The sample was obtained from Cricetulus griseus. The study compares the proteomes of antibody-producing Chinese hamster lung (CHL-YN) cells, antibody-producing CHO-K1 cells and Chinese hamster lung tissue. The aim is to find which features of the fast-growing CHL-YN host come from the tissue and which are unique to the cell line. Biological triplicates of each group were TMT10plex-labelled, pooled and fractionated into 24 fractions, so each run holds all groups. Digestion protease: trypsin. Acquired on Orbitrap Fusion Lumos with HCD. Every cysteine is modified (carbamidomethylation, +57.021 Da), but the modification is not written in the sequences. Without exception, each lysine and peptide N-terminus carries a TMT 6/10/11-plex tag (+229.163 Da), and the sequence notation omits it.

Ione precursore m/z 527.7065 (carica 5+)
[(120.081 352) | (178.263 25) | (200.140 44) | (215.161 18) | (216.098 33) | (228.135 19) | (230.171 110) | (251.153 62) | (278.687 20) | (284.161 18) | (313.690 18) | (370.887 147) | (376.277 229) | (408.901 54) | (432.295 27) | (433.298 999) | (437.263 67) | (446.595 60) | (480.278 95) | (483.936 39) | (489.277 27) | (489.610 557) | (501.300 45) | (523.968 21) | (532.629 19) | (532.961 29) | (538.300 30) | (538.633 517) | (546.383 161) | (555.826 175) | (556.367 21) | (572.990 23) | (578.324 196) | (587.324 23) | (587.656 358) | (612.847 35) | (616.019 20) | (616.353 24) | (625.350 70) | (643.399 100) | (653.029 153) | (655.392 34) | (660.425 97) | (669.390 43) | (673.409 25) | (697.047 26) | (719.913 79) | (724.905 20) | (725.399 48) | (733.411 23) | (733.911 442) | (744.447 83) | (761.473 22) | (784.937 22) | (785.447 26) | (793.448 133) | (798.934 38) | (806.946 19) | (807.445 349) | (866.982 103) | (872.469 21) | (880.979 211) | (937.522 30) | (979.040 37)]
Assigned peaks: immonium F at 120.08; internal NL-CO at 200.14; internal TN at 216.10; internal NL at 228.14; cleaved tag at 230.17; b2^2 at 251.15; b5^3 at 370.89; y1 at 376.28; b6^3 at 408.90; y2 at 433.30; b7^3 at 446.60; b8^3 at 489.61; b2 at 501.30; b9^3 at 538.63; y3 at 546.38; b5^2 at 555.83; b10^3 at 587.66; b6^2 at 612.85; b11^3 at 625.35; y4-NH3 at 643.40; y4 at 660.43; b7^2 at 669.39; b13^3 at 697.05; b8-H2O^2 at 724.91; b8-NH3^2 at 725.40; b8^2 at 733.91; y5-NH3 at 744.45; y5 at 761.47; b9-NH3^2 at 798.93; b9^2 at 807.45; b10-NH3^2 at 872.47; b10^2 at 880.98; b11^2 at 937.52; b12-H2O^2 at 979.04
Best match: RDHKDNLEFFLTNLGK
Estimated confidence: near certain
Chemical formula: C111[13C]12H195N28[15N]3O32
Mass error: +2.4 ppm
Backbone bonds with an ion: 12 of 15
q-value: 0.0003
Observed mass: 2633.496 Da